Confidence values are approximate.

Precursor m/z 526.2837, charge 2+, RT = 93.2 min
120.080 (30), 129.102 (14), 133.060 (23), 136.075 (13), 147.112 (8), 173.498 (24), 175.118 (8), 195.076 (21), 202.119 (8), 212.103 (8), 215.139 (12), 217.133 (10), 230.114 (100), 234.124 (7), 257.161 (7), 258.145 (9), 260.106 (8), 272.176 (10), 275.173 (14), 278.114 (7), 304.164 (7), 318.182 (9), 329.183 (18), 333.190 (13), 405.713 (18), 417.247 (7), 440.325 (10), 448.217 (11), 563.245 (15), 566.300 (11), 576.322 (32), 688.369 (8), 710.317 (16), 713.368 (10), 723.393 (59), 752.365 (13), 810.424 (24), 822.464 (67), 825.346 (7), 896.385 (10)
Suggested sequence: TQVFGLMQK [0.99]
Calculated monoisotopic mass: 1050.5532 Da | Bonds covered: 5 of 8 | Measured neutral mass: 1050.553 Da | Order not fixed by the main ion series: T1-Q2, G5-M7
Marked peaks:
120.080 30 F immonium
129.102 14 y1-H2O
133.060 23 n/a
136.075 13 n/a
147.112 8 y1
173.498 24 n/a
175.118 8 n/a
195.076 21 n/a
202.119 8 a2
212.103 8 b2-H2O
215.139 12 n/a
217.133 10 n/a
230.114 100 b2
234.124 7 n/a
257.161 7 y2-H2O
258.145 9 y2-NH3
260.106 8 internal-MQ
272.176 10 n/a
275.173 14 y2
278.114 7 n/a
304.164 7 internal-VFG
318.182 9 internal-FGL
329.183 18 b3
333.190 13 n/a
405.713 18 n/a
417.247 7 n/a
440.325 10 n/a
448.217 11 n/a
563.245 15 n/a
566.300 11 n/a
576.322 32 y5
688.369 8 n/a
710.317 16 n/a
713.368 10 n/a
723.393 59 y6
752.365 13 n/a
810.424 24 n/a
822.464 67 y7
825.346 7 n/a
896.385 10 n/a

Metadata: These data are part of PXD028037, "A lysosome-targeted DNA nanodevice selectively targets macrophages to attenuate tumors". The material is from Mus musculus. Proteolytic enzyme: trypsin. The measurements used Orbitrap Fusion Lumos as the mass spectrometer and HCD for fragmentation.